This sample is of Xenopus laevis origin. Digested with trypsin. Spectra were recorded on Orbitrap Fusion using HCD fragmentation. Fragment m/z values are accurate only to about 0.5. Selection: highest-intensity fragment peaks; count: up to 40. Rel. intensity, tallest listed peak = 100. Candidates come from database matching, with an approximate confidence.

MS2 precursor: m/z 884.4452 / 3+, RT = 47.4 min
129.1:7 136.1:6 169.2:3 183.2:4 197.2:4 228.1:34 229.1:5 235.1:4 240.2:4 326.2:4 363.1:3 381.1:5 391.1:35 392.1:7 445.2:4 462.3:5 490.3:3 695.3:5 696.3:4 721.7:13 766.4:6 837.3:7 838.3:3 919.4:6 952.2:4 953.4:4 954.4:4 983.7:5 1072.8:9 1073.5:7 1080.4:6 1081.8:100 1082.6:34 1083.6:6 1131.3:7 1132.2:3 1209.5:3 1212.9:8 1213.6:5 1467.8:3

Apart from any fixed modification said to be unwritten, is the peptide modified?
Nope.

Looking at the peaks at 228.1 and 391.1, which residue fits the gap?
The distance between the peaks is 163.0, which fits the residue mass of tyrosine (Y), 163.1.

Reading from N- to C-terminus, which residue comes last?
Lysine, i.e. K.

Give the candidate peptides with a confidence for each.
LNYVPVEKLEEEKQDAAANESFK (confidence 99%)

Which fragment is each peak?
- 1081.8: y19++
- 391.1: b3
- 228.1: b2
- 721.7: y19+++
- 1072.8: y19-H2O++
- 392.1: b3 13C
- 129.1: y1-H2O
- 837.3: y8
- 919.4: y16++
- 136.1: immonium Y
- 766.4: y7
- 1080.4: y10
- 695.3: y6
- 381.1: y3
- 462.3: a4
- 983.7: y17++
- 952.2: y9
- 838.3: y8 13C
- 490.3: b4

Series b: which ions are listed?
b2, b3 and b4.